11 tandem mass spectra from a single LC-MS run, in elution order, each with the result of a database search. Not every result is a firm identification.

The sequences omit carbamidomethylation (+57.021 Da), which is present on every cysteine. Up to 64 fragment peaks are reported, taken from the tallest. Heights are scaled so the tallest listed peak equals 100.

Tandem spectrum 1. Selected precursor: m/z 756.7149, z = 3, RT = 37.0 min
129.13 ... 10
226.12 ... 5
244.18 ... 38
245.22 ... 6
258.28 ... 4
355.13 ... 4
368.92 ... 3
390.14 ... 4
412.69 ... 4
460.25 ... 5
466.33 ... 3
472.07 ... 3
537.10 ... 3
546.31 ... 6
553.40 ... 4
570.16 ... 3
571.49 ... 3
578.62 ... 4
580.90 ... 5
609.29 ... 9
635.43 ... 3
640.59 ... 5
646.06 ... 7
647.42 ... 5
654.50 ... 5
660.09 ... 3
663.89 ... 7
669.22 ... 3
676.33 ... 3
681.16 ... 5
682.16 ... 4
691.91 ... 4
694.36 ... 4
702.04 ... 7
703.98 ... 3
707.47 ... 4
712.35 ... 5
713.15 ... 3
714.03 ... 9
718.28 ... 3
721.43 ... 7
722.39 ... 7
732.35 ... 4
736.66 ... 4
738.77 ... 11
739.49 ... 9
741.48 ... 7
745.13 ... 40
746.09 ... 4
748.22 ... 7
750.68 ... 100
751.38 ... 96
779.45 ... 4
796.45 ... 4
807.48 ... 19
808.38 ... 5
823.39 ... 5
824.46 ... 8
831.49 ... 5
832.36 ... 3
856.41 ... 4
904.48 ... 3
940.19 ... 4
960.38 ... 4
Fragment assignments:
m/z 129.13: y_1-H2O
m/z 244.18: y_2
m/z 460.25: y_4
m/z 609.29: y_10++
m/z 714.03: y_20+++ or y_12-NH3++
m/z 750.68: precursor-H2O+++
m/z 807.48: y_14++ or b_9-NH3
m/z 824.46: b_9
Top candidate: QGSGARPGLPEKEENEKSEPK selected as M+1
Estimated probability: 90%
Also possible: none close

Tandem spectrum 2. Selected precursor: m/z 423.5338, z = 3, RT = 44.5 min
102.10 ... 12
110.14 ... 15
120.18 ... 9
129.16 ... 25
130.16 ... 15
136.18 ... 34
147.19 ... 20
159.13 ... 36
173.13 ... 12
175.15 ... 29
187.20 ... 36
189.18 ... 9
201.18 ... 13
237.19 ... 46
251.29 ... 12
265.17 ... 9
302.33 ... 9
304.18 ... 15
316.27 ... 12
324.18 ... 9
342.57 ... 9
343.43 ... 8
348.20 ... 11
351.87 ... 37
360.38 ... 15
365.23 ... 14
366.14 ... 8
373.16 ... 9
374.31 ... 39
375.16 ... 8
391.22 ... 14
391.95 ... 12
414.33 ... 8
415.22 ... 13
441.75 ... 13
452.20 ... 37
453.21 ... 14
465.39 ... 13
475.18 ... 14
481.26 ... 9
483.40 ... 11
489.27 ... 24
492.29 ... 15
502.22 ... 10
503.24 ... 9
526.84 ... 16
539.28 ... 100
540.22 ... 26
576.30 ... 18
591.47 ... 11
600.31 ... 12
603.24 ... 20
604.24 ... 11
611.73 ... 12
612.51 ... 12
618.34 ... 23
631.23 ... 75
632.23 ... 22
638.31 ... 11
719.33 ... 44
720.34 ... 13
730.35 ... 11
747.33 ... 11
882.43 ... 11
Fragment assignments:
m/z 175.15: y_1
m/z 187.20: b_3++
m/z 189.18: a_2
m/z 316.27: b_5++
m/z 348.20: y_2-NH3
m/z 351.87: y_8+++
m/z 365.23: y_2
m/z 373.16: b_3
m/z 452.20: y_3
m/z 453.21: y_3 13C
m/z 502.22: b_4
m/z 526.84: y_8++
m/z 539.28: y_4
m/z 540.22: y_4 13C
m/z 591.47: y_9++
m/z 631.23: b_5
m/z 632.23: b_5 13C
m/z 638.31: y_5
m/z 730.35: b_6
Top candidate: SEREEVSSW(+3.99)R
Estimated probability: 90%
Also possible: none close

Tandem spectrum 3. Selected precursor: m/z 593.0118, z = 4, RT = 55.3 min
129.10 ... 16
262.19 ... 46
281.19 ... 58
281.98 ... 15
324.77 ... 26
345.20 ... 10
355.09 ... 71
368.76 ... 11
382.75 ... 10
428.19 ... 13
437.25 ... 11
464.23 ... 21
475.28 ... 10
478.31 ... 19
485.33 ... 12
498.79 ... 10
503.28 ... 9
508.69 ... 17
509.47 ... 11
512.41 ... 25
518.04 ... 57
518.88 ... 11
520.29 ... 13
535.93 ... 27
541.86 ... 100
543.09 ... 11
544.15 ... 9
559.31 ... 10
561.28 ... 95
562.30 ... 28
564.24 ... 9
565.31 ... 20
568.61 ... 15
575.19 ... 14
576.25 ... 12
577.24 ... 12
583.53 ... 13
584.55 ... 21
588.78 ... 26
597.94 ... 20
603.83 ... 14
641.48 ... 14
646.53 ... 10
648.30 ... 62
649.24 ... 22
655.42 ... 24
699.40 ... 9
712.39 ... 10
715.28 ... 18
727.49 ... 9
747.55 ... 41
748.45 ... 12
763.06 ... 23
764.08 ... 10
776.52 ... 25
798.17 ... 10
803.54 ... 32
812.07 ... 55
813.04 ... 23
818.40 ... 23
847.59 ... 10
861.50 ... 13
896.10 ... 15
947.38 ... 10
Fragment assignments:
m/z 262.19: y_2
m/z 281.19: y_5++
m/z 324.77: y_6++
m/z 345.20: b_3-H3PO4
m/z 382.75: b_6++
m/z 464.23: y_4
m/z 518.04: b_13+++
m/z 541.86: b_14+++
m/z 561.28: y_5
m/z 562.30: y_5 13C
m/z 588.78: precursor-H2O++++
m/z 648.30: y_6
m/z 649.24: y_6 13C
m/z 655.42: b_11++
m/z 727.49: b_13-H3PO4++
m/z 747.55: y_7
m/z 748.45: y_7 13C
m/z 763.06: b_14-H3PO4++
m/z 776.52: b_13++
m/z 803.54: y_15++
m/z 812.07: b_14++
m/z 818.40: y_8
m/z 861.50: b_15++
m/z 947.38: y_9
Top candidate: KFS(+79.97)PSHSSM(+15.99)SHLEAVSPSDSR
Estimated probability: 80%
Also possible: KFSPS(+79.97)HSSM(+15.99)SHLEAVSPSDSR - 5%

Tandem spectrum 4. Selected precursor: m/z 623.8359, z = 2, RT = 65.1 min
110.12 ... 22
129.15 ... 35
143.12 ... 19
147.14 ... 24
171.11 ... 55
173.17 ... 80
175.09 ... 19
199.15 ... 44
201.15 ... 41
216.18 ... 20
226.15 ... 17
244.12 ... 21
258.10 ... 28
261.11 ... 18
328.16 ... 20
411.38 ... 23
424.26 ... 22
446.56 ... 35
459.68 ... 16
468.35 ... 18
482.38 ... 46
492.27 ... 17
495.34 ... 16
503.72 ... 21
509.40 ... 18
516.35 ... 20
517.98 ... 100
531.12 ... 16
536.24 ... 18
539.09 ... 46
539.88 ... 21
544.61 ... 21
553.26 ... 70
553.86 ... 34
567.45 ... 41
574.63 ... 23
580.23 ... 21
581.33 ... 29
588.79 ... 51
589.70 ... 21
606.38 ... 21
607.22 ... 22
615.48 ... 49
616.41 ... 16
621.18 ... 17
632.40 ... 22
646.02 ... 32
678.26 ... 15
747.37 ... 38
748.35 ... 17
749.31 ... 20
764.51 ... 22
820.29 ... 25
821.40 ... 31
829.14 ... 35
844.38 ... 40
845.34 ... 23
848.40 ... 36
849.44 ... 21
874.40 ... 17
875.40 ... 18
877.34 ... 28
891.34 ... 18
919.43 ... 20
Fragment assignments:
m/z 171.11: a_2
m/z 175.09: y_1
m/z 199.15: b_2
m/z 328.16: b_3
m/z 482.38: b_5-H2O
m/z 632.40: y_6
m/z 747.37: y_7
m/z 748.35: y_7 13C
m/z 848.40: y_8
m/z 849.44: y_8 13C
m/z 919.43: y_9
Top candidate: VVEATN(+0.98)SVTAVR
Estimated probability: 98%
Also possible: none close

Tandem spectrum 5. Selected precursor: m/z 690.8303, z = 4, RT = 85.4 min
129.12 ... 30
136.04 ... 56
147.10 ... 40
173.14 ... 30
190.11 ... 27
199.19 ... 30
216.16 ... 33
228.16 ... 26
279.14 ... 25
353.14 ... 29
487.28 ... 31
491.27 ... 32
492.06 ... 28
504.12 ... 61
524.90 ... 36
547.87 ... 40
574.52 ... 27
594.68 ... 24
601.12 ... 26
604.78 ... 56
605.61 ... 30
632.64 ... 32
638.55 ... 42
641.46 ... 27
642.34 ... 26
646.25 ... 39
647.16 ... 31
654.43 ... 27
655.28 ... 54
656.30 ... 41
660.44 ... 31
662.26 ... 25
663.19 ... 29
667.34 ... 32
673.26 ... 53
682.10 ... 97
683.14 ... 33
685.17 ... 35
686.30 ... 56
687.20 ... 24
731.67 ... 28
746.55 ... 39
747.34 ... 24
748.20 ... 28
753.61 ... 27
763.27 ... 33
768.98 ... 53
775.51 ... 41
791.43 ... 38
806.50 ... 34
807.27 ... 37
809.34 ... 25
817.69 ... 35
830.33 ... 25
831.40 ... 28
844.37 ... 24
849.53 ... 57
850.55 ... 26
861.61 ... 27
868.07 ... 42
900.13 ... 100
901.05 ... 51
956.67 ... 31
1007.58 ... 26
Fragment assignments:
m/z 136.04: immonium Y
m/z 487.28: y_4-H2O
m/z 685.17: b_6
m/z 686.30: precursor-H2O++++
m/z 748.20: y_7
m/z 768.98: y_20+++
m/z 830.33: b_7-H2O
m/z 831.40: b_7-NH3
m/z 844.37: y_22+++
m/z 849.53: y_15++
m/z 900.13: y_16++
m/z 956.67: y_17++
Top candidate: QTIINDYITSQQM(+15.99)HHNAATAMAQR selected as M+1
Estimated probability: 30%
Also possible: QTIINDYITSQQMHHNAATAM(+15.99)AQR selected as M+1 - 15%

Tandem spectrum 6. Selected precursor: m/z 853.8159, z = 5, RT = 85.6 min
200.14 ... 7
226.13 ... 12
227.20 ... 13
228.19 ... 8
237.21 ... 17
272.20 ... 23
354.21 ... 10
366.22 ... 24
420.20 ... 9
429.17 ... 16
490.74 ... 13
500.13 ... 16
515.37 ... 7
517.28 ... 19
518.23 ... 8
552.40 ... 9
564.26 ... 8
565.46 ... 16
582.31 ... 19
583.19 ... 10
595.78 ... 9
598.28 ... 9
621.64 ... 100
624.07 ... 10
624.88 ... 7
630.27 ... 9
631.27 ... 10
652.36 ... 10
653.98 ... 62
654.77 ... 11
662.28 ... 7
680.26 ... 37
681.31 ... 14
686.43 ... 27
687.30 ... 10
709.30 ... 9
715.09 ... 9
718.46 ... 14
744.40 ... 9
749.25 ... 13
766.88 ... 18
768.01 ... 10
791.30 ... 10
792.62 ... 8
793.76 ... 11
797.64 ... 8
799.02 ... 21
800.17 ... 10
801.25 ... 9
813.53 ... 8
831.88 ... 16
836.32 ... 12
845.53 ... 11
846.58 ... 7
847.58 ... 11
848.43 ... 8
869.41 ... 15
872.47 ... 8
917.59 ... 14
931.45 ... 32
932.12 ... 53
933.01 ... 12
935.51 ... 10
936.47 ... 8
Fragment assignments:
m/z 237.21: b_2
m/z 272.20: y_2
m/z 366.22: b_3
m/z 582.31: y_6-H3PO4
m/z 653.98: y_12++
m/z 662.28: y_6-H2O
m/z 680.26: y_6
m/z 681.31: y_6 13C
m/z 715.09: b_13++
m/z 791.30: y_7-NH3
m/z 799.02: b_15++
m/z 845.53: b_7
m/z 846.58: b_7 13C
m/z 847.58: b_16++
m/z 931.45: b_18++
m/z 935.51: y_9-H3PO4
Top candidate: VHEPPREDAAPTKPAPPAPPPPQNLQPESDAPQQPGSS(+79.97)PR
Estimated probability: 80%
Also possible: VHEPPREDAAPTKPAPPAPPPPQNLQPESDAPQQPGS(+79.97)SPR - 15%

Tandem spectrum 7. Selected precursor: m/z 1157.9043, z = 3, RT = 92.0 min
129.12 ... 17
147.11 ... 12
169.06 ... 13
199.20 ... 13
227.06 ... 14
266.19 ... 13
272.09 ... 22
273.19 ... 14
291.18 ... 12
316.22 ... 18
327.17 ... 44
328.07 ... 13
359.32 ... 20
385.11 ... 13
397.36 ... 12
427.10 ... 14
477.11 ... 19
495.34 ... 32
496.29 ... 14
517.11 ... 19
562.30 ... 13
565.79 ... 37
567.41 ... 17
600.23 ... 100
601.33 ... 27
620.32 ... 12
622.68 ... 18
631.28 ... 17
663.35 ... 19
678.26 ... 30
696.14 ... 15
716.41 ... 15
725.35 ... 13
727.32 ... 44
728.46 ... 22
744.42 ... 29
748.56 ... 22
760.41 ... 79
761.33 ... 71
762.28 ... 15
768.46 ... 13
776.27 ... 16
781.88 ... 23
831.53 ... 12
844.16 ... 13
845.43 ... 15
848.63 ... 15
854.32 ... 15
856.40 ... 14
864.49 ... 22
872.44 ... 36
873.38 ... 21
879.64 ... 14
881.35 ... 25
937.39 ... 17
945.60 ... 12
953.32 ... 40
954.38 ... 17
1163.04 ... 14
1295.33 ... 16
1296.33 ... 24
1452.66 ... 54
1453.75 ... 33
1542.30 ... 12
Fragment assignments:
m/z 227.06: b_2-H2O
m/z 272.09: y_2
m/z 316.22: b_3
m/z 359.32: y_3
m/z 477.11: y_9++
m/z 600.23: y_6
m/z 601.33: y_6 13C
m/z 678.26: y_13++
m/z 727.32: y_14++
m/z 856.40: y_8
m/z 881.35: b_9
m/z 945.60: b_19++
m/z 953.32: y_9
m/z 954.38: y_9 13C
m/z 1163.04: y_22++
m/z 1295.33: y_25++
m/z 1452.66: y_14
m/z 1453.75: y_14 13C
m/z 1542.30: y_30++
Top candidate: EDAAPTKPAPPAPPPPQNLQPESDAPQQPGSSPR selected as M+2
Estimated probability: 80%
Also possible: none close

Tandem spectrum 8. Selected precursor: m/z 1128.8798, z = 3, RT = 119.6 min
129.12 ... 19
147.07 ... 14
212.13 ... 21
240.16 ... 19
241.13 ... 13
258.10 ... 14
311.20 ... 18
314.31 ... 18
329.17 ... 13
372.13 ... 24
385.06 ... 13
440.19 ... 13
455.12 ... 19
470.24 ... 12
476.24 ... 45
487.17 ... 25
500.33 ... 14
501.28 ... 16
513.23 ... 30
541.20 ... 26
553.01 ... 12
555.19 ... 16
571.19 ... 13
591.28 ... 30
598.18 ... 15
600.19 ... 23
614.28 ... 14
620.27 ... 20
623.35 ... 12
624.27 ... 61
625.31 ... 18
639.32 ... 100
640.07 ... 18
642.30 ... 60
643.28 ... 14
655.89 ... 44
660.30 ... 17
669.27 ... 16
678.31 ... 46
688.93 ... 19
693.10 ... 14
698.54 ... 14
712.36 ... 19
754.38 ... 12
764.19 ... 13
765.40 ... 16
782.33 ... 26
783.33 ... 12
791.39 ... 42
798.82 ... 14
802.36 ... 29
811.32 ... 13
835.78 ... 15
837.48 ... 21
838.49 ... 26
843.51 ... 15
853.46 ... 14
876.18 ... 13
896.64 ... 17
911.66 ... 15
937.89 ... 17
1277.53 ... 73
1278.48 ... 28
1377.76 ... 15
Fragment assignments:
m/z 129.12: y_1-H2O
m/z 147.07: y_1
m/z 240.16: b_2-H2O
m/z 258.10: b_2
m/z 311.20: b_3-H2O
m/z 329.17: b_3
m/z 440.19: b_4-H2O
m/z 476.24: y_5
m/z 571.19: b_5
m/z 591.28: y_6
m/z 620.27: b_12++
m/z 624.27: b_6-H2O
m/z 639.32: y_12++
m/z 642.30: b_6
m/z 643.28: b_6 13C
m/z 655.89: b_13++
m/z 660.30: y_7-H2O
m/z 678.31: y_7
m/z 688.93: y_13++
m/z 712.36: b_14++
m/z 791.39: y_8
m/z 838.49: b_8
m/z 1277.53: y_12
m/z 1278.48: y_12 13C
Top candidate: EKAELAPVNTEGALLDNGSVVPNCDISN(+0.98)GGSQK
Estimated probability: 98%
Also possible: none close

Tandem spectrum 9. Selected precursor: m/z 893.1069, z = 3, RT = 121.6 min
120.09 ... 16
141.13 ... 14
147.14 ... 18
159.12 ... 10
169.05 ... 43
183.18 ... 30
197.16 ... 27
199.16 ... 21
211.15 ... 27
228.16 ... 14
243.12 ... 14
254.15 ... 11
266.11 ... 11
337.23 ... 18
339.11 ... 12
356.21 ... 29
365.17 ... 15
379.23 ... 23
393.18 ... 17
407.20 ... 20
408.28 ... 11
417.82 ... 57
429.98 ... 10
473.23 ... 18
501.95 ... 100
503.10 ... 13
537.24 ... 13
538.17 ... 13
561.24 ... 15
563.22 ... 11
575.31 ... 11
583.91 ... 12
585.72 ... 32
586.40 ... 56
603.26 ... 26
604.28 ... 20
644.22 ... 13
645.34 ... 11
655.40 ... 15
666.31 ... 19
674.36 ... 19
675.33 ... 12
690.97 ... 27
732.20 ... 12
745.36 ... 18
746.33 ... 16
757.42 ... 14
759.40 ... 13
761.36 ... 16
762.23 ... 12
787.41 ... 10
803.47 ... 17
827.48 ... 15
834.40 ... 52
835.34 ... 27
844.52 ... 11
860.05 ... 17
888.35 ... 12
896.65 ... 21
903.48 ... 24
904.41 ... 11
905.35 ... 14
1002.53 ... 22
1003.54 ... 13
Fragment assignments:
m/z 147.14: y_1
m/z 159.12: immonium W
m/z 211.15: b_2-NH3
m/z 228.16: b_2
m/z 356.21: b_3
m/z 473.23: y_4
m/z 586.40: y_12-H2O++
m/z 674.36: y_7 or y_14++
m/z 787.41: y_8
m/z 803.47: y_16++
m/z 888.35: y_9
m/z 896.65: y_17++
Top candidate: LNQLESSLWEEASDEGTLGGSPTKK selected as M+1
Estimated probability: 90%
Also possible: none close

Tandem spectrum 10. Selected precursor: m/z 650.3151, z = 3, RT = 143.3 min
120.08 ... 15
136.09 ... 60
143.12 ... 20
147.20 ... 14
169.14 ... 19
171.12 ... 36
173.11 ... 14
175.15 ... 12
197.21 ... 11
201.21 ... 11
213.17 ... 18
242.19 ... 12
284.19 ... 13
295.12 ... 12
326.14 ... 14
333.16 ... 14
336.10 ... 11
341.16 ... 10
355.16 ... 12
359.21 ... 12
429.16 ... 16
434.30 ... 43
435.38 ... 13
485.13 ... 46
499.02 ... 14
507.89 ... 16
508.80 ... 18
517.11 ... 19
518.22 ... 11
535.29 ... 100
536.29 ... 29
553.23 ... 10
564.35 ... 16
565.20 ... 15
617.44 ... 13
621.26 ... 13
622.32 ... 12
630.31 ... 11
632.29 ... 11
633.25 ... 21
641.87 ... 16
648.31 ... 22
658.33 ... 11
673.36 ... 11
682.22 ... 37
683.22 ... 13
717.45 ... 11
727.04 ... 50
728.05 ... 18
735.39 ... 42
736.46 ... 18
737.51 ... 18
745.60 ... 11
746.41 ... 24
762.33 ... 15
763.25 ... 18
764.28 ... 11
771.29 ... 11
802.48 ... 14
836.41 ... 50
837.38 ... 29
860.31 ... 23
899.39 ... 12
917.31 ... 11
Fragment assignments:
m/z 120.08: immonium F
m/z 136.09: immonium Y
m/z 173.11: b_2
m/z 175.15: y_1
m/z 333.16: y_3
m/z 336.10: b_3
m/z 434.30: y_4
m/z 435.38: y_4 13C
m/z 507.89: b_9++ or y_10-H2O++
m/z 535.29: y_5
m/z 630.31: y_6-H2O
m/z 648.31: y_6
m/z 735.39: y_7
m/z 736.46: y_7 13C
m/z 836.41: y_8
m/z 837.38: y_8 13C
m/z 899.39: b_8-H2O
m/z 917.31: b_8 or y_17++
Top candidate: N(+0.98)GYSLM(+15.99)FSPVTSLTTASR
Estimated probability: 98%
Also possible: none close

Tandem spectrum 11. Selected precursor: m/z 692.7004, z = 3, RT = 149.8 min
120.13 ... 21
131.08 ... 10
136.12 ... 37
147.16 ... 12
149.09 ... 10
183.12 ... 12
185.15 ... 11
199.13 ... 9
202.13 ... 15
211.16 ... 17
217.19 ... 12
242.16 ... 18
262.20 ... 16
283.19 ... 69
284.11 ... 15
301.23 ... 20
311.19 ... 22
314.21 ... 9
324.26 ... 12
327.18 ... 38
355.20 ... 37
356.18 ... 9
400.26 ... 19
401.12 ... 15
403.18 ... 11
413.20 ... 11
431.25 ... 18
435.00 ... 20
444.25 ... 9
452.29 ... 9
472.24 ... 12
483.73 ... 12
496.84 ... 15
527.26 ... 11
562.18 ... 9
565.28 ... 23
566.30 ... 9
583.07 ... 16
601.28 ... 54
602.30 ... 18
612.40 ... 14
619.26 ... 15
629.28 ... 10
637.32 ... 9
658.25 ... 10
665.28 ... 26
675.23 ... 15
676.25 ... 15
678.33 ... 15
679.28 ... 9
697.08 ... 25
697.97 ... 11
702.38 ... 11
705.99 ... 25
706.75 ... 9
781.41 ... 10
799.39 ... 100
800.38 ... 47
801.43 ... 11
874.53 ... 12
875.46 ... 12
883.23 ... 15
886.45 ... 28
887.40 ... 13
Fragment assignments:
m/z 120.13: immonium F
m/z 136.12: immonium Y
m/z 262.20: y_2
m/z 283.19: a_2
m/z 311.19: b_2
m/z 601.28: y_5
m/z 602.30: y_5 13C
m/z 637.32: a_6
m/z 665.28: b_6
m/z 702.38: y_6
m/z 705.99: y_13++
m/z 781.41: y_7-H2O
m/z 799.39: y_7
m/z 800.38: y_7 13C
m/z 875.46: b_8
m/z 883.23: y_17++
m/z 886.45: y_8
m/z 887.40: y_8 13C
Top candidate: YFPSGIPLLSNSPTPLESR selected as M+1
Estimated probability: 90%
Also possible: none close

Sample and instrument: Peptides were produced with trypsin as the protease. Which fragmentation method? HCD. Fragment masses are of low resolution, good to about 0.5 m/z.